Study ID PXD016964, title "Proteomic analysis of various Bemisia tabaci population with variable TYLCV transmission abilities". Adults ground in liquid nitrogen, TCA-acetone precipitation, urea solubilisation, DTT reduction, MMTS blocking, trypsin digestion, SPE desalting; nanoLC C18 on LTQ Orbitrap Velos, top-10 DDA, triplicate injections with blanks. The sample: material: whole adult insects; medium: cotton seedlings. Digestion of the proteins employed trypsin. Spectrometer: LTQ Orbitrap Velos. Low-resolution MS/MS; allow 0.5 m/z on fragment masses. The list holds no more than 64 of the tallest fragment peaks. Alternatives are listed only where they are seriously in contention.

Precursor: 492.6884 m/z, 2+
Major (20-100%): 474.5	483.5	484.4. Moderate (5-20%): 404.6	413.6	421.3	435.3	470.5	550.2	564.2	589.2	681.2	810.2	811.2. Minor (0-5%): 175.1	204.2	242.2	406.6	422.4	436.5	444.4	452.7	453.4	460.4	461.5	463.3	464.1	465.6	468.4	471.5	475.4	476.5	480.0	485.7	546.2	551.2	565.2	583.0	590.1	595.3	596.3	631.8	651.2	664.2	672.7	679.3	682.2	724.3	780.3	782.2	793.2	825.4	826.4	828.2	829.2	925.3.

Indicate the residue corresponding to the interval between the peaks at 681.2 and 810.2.
Spacing 129.0 -> glutamate (E), residue mass 129.0.

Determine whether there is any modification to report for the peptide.
Yes, the peptide bears methylthio (MMTS) blocking on C2.

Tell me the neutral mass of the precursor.
983.362 Da [(m/z − 1.00728) × 2].

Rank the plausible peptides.
RC(+45.99)DEMER [near certain, 99%]

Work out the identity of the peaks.
y1 = 175.1 | b3 = 421.3 | b3 isotope = 422.4 | precursor-H2O++ = 483.5 | y4-H2O = 546.2 | b4 = 550.2 | b4 isotope = 551.2 | y4 = 564.2 | y4 isotope = 565.2 | y5 = 679.3 | b5 = 681.2 | b5 isotope = 682.2 | a6 = 782.2 | b6 = 810.2 | y6 = 828.2 | y6 isotope = 829.2

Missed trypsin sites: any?
1 altogether: after R1.

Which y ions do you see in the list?
y1, y4, y5 and y6.

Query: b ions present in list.
b3, b4, b5 and b6.

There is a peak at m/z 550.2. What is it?
The m/z 550.2 peak is b4, meaning the first 4 residues (RCDE), charge 1+.